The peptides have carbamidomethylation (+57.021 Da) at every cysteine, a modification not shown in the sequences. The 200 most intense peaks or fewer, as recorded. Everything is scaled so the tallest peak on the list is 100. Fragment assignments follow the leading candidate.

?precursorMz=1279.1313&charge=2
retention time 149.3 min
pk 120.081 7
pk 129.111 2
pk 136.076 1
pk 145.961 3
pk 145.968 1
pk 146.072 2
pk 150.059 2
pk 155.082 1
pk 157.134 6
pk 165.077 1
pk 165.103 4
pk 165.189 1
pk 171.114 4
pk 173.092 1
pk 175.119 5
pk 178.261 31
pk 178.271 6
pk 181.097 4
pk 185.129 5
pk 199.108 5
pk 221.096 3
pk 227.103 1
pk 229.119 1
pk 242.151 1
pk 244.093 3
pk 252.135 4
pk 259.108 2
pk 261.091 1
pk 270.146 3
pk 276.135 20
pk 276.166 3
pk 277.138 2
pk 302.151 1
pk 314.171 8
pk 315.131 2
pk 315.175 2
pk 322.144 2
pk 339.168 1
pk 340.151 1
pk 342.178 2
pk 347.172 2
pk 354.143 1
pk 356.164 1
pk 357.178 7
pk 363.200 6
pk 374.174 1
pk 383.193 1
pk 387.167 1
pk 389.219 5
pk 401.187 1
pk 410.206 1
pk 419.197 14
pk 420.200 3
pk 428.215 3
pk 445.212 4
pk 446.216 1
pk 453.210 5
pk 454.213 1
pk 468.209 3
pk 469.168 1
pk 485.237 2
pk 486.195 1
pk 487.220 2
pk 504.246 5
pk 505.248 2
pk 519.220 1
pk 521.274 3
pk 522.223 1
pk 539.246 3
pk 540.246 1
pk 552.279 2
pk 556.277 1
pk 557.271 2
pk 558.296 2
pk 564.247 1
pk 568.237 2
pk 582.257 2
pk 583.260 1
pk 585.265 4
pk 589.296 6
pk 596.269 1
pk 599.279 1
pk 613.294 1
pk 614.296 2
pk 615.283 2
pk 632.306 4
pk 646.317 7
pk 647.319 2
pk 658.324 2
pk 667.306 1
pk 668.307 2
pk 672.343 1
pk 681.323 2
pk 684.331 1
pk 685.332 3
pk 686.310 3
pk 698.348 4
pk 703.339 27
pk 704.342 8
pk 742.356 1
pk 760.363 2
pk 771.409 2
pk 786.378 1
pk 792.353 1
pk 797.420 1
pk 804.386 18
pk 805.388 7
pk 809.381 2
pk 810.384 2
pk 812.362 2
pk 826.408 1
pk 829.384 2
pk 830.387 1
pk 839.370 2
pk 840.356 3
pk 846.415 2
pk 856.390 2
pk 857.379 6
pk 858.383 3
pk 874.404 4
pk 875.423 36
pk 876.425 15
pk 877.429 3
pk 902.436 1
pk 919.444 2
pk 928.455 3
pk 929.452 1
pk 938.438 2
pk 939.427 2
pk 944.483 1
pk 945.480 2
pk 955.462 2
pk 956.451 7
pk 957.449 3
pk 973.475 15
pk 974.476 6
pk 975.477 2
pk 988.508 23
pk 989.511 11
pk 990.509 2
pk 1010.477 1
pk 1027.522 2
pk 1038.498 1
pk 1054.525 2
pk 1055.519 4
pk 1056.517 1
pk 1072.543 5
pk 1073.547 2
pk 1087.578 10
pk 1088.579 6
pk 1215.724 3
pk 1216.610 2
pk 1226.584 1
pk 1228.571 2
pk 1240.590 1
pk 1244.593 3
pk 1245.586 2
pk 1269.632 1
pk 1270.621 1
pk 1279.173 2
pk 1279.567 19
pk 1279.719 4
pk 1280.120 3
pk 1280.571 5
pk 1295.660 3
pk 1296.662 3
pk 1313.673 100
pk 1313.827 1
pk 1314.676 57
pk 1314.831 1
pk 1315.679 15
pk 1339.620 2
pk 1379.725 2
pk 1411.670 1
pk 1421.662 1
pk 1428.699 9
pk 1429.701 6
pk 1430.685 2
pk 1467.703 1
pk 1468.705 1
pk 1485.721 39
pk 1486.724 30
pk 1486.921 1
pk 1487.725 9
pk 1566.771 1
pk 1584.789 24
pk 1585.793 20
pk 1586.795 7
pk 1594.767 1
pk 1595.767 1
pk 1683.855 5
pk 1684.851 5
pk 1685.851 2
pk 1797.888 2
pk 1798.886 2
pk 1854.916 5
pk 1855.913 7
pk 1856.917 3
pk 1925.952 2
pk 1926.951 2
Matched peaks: y1 (175.119); y2 (276.166); y3 (363.200); y5 (589.296); y6 (646.317); y8 (804.386); y9 (875.423); y10 (988.508); y11 (1087.578); y12 (1216.610); y13 (1313.673); y14 (1428.699); y15 (1485.721); y16 (1584.789); y17 (1683.855); y18 (1797.888); y20 (1925.952); y21(2+) (1027.522); b2 (276.135); b3 (389.219); b4 (504.246); b5 (632.306); b6 (703.339); b7 (760.363); b8 (874.404); b9 (973.475); b10 (1072.543); b12 (1244.593); b18 (1854.916); y8-H2O (786.378); y13-H2O (1295.660); y14-NH3 (1411.670); y15-H2O (1467.703); y16-H2O (1566.771); y19-NH3(2+) (919.444); b2-NH3 (259.108); b4-NH3 (487.220); b5-H2O (614.296); b5-NH3 (615.283); b6-H2O (685.332); b6-NH3 (686.310); b7-H2O (742.356); b8-H2O (856.390); b8-NH3 (857.379); b9-H2O (955.462); b9-NH3 (956.451); b10-H2O (1054.525); b10-NH3 (1055.519); b12-H2O (1226.584); a8 (846.415); a9 (945.480); int(GP) (155.082); int(IA-CO) (157.134); int(AT) (173.092); int(IA) (185.129); int(PE-CO) (199.108); int(PE) (227.103); int(LD) (229.119); int(QL) (242.151); int(DQ) (244.093); int(DQA) (315.131); int(AGNV) (342.178); int(QLD) (357.178); int(LDQA) (428.215); int(QLDQ) (485.237); imm(F) (120.081); b2 M+1 (277.138); b4 M+1 (505.248); y6 M+1 (647.319); b6 M+1 (704.342); y8 M+1 (805.388); b8-NH3 M+1 (858.383); y9 M+1 (876.425); y9 M+2 (877.429); b9-NH3 M+1 (957.449); b9 M+1 (974.476); b9 M+2 (975.477); y10 M+1 (989.511); y10 M+2 (990.509); b10-NH3 M+1 (1056.517); b10 M+1 (1073.547); y11 M+1 (1088.579); b12 M+1 (1245.586); y13-H2O M+1 (1296.662); y13 M+1 (1314.676); y13 M+2 (1315.679); y14 M+1 (1429.701); y15-H2O M+1 (1468.705); y15 M+1 (1486.724); y15 M+2 (1487.725); y16 M+1 (1585.793); y16 M+2 (1586.795); y17 M+1 (1684.851); y17 M+2 (1685.851); y18 M+1 (1798.886); b18 M+1 (1855.913); b18 M+2 (1856.917); y20 M+1 (1926.951)
Likeliest peptide: FQLDQAGNVVGDPEVIATGGPESTR
Conf.: confident, 99%
Other candidates: n/a
Mods: none; Calculated mass: 2556.2456 Da; Intensity explained: 74%; Backbone bonds with an ion: 22 of 24; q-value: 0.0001; Protein: Probable signal peptide protein (tolA, Q2K4L6); Organism: Rhizobium etli; Observed mass: 2556.248 Da

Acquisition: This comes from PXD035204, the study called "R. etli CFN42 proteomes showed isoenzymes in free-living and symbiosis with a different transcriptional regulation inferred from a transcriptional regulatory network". The specimen is from Rhizobium etli CFN 42. Sample details: strain: CFN42; material: free-living cells; setting: free-living culture; time: 6 h growth; medium: minimal medium with ammonium chloride and succinate. The proteins had been digested by trypsin. MS instrument: LTQ | fragmentation: HCD.